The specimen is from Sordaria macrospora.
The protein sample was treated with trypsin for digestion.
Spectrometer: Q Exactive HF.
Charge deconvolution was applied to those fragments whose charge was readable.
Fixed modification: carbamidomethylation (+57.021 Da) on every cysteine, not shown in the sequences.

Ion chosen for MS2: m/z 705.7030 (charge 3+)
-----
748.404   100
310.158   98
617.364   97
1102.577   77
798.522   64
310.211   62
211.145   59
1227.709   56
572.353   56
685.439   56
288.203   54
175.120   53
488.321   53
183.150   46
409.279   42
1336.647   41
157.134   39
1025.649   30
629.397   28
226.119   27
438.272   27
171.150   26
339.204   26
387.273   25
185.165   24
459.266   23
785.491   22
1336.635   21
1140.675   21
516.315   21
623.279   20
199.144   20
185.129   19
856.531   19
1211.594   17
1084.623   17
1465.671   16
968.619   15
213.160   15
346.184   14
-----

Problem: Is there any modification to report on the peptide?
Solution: Yes, the following: oxidation on M10 and biotinylation on K11.

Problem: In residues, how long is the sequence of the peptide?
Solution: 17 residues.

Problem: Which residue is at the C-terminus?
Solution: Arginine (R).

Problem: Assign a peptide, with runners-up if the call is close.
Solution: GAPLVVIESM(+15.99)K(+226.08)METVIR [highly likely]

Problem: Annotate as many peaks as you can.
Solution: {"y1": 175.120, "b3": 226.119, "y2": 288.203, "internal-PLV": 310.211, "b4": 339.204, "y3": 387.273, "internal-PLVV": 409.279, "b5": 438.272, "y4": 488.321, "y5": 617.364, "y6": 748.404, "y7": 1102.577, "y9": 1336.647}

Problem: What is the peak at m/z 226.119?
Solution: m/z 226.119 is labelled b3, which refers to the first 3 residues (GAP), charge 1+.

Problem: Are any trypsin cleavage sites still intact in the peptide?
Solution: No, none.

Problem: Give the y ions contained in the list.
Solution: y1, y2, y3, y4, y5, y6, y7 and y9.

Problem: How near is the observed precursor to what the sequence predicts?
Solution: The computed m/z is 705.7052; the error is therefore -3.1 ppm.